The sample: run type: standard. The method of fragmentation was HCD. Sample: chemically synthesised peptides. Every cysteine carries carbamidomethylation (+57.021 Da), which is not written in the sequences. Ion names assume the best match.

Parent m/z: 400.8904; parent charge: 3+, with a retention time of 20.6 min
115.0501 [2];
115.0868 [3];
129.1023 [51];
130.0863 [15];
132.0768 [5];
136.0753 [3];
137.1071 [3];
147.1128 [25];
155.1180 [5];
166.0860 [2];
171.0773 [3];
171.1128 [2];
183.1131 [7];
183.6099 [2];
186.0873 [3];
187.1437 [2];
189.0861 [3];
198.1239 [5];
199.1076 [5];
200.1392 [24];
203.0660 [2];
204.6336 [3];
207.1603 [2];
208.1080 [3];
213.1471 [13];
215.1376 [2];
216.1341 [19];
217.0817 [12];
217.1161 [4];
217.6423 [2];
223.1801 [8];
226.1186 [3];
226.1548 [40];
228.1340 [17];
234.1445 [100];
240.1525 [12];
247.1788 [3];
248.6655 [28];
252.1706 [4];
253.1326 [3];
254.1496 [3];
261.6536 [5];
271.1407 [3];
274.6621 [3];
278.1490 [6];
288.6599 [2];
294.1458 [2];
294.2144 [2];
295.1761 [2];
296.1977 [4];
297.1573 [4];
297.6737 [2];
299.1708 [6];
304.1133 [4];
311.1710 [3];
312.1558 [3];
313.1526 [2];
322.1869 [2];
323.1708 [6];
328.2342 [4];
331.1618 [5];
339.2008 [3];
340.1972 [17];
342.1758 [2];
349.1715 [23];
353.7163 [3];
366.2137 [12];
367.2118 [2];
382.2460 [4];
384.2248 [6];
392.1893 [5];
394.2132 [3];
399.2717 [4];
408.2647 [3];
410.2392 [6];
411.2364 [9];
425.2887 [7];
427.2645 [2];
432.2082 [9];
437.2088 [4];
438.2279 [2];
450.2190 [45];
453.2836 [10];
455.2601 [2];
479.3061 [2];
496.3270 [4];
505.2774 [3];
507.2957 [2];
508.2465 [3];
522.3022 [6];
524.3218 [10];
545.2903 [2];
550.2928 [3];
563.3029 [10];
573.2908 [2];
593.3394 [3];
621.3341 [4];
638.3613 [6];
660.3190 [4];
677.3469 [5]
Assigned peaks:
129.1023,y1-H2O
130.0863,y1-NH3
147.1128,y1
166.0860,y3-H2O(2+)
186.0873,int(AN)
187.1437,int(IT-CO)
189.0861,int(TD-CO)
200.1392,int(NL-CO)
203.0660,int(DS)
215.1376,int(IT)
216.1341,y2-H2O
217.0817,int(TD)
217.1161,y2-NH3
226.1548,b2
228.1340,int(NL)
234.1445,y2
254.1496,b5-NH3(2+)
299.1708,int(NLA)
304.1133,int(TDS)
311.1710,b6-NH3(2+)
322.1869,b3-H2O
323.1708,b3-NH3
331.1618,y3-H2O
340.1972,b3
349.1715,y3
425.2887,a4
427.2645,int(KNLA)
432.2082,y4-H2O
450.2190,y4
453.2836,b4
496.3270,a5
507.2957,b5-NH3
524.3218,b5
545.2903,y5-H2O
563.3029,y5
621.3341,b6-NH3
638.3613,b6
660.3190,y6-NH3
677.3469,y6
Match: PKNLANITDSK
Certainty: 99%
Not ruled out: none
PTMs: none | Formula: C51H89N15O18 | Precursor error: -1.4 ppm | Bonds covered: 9 of 10 | Neutral mass: 1199.649 Da